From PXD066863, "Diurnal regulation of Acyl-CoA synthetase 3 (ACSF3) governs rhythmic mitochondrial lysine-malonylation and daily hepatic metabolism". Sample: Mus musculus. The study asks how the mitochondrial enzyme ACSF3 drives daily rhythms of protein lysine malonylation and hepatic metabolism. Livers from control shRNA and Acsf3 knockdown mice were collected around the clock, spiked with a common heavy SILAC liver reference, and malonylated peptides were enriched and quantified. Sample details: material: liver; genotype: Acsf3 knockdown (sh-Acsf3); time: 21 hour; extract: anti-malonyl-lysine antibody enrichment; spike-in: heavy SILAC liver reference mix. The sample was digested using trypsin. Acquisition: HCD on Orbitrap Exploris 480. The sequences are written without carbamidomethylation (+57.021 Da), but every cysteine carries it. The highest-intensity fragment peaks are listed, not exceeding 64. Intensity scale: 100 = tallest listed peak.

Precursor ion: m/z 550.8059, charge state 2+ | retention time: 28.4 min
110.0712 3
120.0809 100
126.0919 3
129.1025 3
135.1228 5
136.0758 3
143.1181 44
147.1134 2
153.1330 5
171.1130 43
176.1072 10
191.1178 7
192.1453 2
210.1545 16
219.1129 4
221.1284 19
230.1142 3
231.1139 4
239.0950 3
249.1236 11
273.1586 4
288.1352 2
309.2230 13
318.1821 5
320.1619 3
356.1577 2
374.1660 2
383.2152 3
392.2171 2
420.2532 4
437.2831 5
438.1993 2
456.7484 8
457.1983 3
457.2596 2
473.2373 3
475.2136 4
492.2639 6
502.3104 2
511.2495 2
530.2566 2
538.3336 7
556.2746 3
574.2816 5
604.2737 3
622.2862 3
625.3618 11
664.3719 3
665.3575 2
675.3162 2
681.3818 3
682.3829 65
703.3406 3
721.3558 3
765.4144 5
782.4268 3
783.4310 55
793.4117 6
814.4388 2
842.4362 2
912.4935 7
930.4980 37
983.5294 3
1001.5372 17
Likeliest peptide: VAFTGSTQVGK(+6)
P(correct): 0.99
Other contenders: -
Mods: a heavy SILAC label on K11 | Chemical formula: C42[13C]6H79N13O16 | Theoretical neutral mass: 1099.5969 Da | Mass error: +0.3 ppm | Intensity explained: 85% | Source protein: Aldehyde dehydrogenase 1A1 (Aldh1a1, P24549) | Organism: Mus musculus | Precursor neutral mass: 1099.597 Da | Order not shown by the fragments: none
Peak assignments: imm. F = 120.0809, y7 = 682.3829, y8 = 783.4310, a2 = 143.1181, b2 = 171.1130, y9 = 930.4980, int. FT-CO = 221.1284, y10 = 1001.5372, y2 = 210.1545, y3 = 309.2230, int. FT = 249.1236, y6 = 625.3618, y9-H2O(2+) = 456.7484, y5 = 538.3336, int. AF-CO = 191.1178, y9-H2O = 912.4935, y10-H2O(2+) = 492.2639, y4 = 437.2831, y8-H2O = 765.4144, y1-H2O = 135.1228, b3 = 318.1821, y1 = 153.1330, y4-NH3 = 420.2532, int. AF = 219.1129, int. FT-H2O = 231.1139, int. TQ = 230.1142, y7-H2O = 664.3719, y10-H2O = 983.5294, int. AFT = 320.1619, y8-H2O(2+) = 383.2152, y7-NH3 = 665.3575, int. GSTQ = 374.1660, y2-H2O = 192.1453, y8(2+) = 392.2171